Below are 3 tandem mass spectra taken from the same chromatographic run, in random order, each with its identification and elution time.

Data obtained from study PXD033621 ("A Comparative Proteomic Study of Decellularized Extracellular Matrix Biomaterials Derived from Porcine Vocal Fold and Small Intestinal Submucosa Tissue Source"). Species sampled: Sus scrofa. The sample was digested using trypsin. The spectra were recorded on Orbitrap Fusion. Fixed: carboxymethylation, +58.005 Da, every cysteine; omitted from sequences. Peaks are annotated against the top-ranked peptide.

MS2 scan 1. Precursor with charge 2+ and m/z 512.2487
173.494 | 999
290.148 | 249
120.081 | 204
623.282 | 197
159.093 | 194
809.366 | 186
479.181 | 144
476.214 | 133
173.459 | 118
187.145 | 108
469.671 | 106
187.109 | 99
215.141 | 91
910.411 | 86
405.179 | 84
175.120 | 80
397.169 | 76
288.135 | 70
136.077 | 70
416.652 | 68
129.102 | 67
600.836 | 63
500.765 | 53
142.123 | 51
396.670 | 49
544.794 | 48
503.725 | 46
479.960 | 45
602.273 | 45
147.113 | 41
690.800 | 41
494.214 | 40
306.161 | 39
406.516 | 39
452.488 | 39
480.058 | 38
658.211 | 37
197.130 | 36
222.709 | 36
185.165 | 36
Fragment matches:
175.120,y1 +R
290.148,y2 +D
405.179,y3 +N[Deamidated]
476.214,y4 +A
623.282,y5 +F
809.366,y6 +W
910.411,y7 +T
215.141,b2 +IT
396.670,y6-NH3²⁺
197.130,b2-H2O
187.145,a2
288.135,int. TW
120.081,imm F
159.093,imm W
Candidate: ITWFAN[Deamidated]DR
Estimated confidence: 99%
Retention time: 68.8 min

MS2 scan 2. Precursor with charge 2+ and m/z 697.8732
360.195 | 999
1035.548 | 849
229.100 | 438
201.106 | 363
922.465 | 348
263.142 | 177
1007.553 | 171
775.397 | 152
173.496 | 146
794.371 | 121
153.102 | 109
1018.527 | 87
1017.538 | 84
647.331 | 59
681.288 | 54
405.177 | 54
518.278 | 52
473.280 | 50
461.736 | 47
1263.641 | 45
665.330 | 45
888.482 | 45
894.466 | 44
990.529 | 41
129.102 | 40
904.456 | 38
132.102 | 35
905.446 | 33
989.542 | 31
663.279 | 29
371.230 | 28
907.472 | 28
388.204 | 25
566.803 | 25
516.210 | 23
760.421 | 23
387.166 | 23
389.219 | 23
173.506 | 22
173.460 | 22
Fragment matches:
132.102,y1 +L
263.142,y2 +M
360.195,y3 +P
473.280,y4 +L
371.230,b3 +KIE
775.397,b6 +FEQ
388.204,b6²⁺
922.465,b7 +F
461.736,b7²⁺
1035.548,b8 +L
518.278,b8²⁺
566.803,b9²⁺ +P
1263.641,b10 +M
904.456,b7-H2O
905.446,b7-NH3
1017.538,b8-H2O
1018.527,b8-NH3
894.466,a7
1007.553,a8
201.106,int. PM-CO
229.100,int. PM
387.166,int. FEQ-H2O
389.219,int. QFL
405.177,int. FEQ
Candidate: KIEFEQFLPML
Estimated confidence: 99%
Retention time: 131.2 min

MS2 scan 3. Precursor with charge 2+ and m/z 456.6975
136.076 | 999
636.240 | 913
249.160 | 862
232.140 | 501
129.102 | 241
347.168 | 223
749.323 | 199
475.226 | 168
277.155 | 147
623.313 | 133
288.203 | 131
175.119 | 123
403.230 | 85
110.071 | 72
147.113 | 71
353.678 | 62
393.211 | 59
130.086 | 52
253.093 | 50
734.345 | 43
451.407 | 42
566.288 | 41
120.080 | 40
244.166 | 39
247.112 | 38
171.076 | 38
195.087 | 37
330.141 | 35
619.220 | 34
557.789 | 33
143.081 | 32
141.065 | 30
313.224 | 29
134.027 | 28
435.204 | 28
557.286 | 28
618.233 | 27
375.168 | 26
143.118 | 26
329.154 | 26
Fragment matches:
175.119,y1 +R
232.140,y2 +G
347.168,y3 +N[Deamidated]
475.226,y4 +Q
636.240,y5 +C
749.323,y6 +L
375.168,y6²⁺
277.155,b2 +YL
329.154,y3-H2O
330.141,y3-NH3
619.220,y5-NH3
249.160,a2
136.076,imm Y
Candidate: YLCQN[Deamidated]GR
Estimated confidence: 99%
Retention time: 21.1 min